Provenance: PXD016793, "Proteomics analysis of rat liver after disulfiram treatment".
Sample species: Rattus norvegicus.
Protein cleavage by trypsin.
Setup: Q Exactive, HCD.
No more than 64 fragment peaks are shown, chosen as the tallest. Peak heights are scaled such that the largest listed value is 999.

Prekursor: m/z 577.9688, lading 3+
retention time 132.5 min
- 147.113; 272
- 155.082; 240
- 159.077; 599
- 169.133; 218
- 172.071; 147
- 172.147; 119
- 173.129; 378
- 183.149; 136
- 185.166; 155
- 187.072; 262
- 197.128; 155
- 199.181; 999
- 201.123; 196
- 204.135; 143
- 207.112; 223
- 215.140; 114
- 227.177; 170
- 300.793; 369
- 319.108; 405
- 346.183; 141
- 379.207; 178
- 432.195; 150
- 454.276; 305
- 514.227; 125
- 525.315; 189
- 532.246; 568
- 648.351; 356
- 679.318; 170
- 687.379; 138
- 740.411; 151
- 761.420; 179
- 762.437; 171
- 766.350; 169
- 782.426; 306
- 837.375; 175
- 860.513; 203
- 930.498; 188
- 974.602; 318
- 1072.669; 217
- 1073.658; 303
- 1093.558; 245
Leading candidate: LPLTVEEIASFGEGNR
Conf.: 0.90
Modifications: none
Molecular formula: C76H122N20O26
Calculated monoisotopic mass: 1730.8839 Da
Matched intensity: 17%
Source protein: FYVE and coiled-coil domain-containing protein 1 (Fyco1, D3Z9D2)
Position in protein: 1323-1338
Species: Rattus norvegicus
Measured neutral mass: 1730.885 Da
Stretches of unproven order: L1-E7, G12-E13, G14-R16
Annotated peaks:
346.183,y3
532.246,y5
679.318,y6
766.350,y7
837.375,y8
782.426,b7
514.227,y5-H2O
183.149,a2